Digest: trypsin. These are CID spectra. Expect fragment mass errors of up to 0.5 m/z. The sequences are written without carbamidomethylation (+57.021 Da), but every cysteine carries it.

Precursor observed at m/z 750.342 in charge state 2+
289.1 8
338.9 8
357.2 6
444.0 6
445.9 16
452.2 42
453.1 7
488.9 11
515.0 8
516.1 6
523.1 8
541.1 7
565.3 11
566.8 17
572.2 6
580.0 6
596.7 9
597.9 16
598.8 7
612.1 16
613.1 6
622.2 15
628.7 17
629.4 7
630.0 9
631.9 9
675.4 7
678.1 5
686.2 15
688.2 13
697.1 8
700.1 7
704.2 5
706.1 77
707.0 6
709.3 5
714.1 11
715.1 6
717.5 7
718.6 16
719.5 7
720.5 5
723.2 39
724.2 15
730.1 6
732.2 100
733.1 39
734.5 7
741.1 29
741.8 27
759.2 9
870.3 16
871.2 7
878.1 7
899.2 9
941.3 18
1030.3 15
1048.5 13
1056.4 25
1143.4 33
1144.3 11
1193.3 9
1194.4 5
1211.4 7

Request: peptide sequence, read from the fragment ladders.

The precursor is at m/z 750.342, its charge is 2+, and its neutral mass is 1498.669 Da.

y ladder as read from the C-terminus, with water plus a proton (19.018) as the base:
y2 289.1: +270.1 = a gap that could be N + R
y3 452.2: +163.1 = Y
y4 565.3: +113.1 = L/I
y5 622.2: +56.9 = G
y6 723.2: +101.0 = T
y7 870.3: +147.1 = a mass that would fit F, or M(+15.99)
y8 941.3: +71.0 = A
y9 1056.4: +115.1 = D
y10 1143.4: +87.0 = S
MH+ - last y ion: 356.3 = a stretch that the mass alone does not identify

b series, read from the N-terminus, beginning at a proton (1.007):
b? 357.2: +356.2 = a stretch that the mass alone does not identify
b? 444.0: +86.8 = S
b? 878.1: +434.1 = a stretch that the mass alone does not identify
b? 1048.5: +170.4 = a gap that could be A + V, or G + L/I
b? 1211.4: +162.9 = Y
MH+ - H2O - last b ion: 270.3 = a gap that could be N + R

Result: <356.2>SDA<147.1>TGLY<270.1>, incomplete where a mass is shown. L stands for leucine or isoleucine, which have the same mass.

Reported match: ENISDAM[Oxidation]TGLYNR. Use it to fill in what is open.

356.2 = ENI (calculated 356.170)
147.1 = M[Oxidation] (calculated 147.035)
270.1 = NR (calculated 270.144)
The peptide's calculated mass is 1498.672 Da.

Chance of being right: 99%
Peak identities: 452.2 y(3) | 723.2 y(6) | 1143.4 y(10) | 741.1 parent-H2O^2 | 1056.4 y(9) | 941.3 y(8) | 628.7 y(11)^2 | 612.1 b(6)-H2O | 870.3 y(7) | 622.2 y(5) | 1030.3 b(10)-H2O | 724.2 y(6) iso1 | 1048.5 b(10) | 565.3 y(4) | 1144.3 y(10) iso1 | 759.2 b(7)-H2O | 1193.3 b(11)-H2O | 289.1 y(2) | 541.1 b(5)-H2O | 453.1 y(3) iso1 | 1211.4 b(11) | 878.1 b(8) | 871.2 y(7) iso1 | 572.2 y(10)^2 | 357.2 b(3) | 444.0 b(4)